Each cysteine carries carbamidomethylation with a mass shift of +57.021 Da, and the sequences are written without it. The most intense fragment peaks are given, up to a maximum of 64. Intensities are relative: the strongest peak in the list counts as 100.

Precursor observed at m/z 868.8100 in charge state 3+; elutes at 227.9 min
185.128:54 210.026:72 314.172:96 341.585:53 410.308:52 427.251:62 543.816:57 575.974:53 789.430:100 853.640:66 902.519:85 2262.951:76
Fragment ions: 185.128 -> b2, 314.172 -> b3, 427.251 -> b4, 789.430 -> y7, 902.519 -> y8
Putative peptide: AIELLVELATLQTCFITLDEAIK (weak)

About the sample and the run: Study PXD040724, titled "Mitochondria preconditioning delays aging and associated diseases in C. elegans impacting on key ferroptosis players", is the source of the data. This sample is of Caenorhabditis elegans origin. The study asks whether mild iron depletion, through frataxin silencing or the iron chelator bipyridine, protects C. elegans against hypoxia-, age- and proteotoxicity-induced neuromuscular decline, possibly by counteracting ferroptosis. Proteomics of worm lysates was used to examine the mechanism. Conditions of this sample: material: whole worms; extract: tryptic digest of worm lysate. Proteolytic enzyme: trypsin. Tandem mass spectra were obtained on Q Exactive.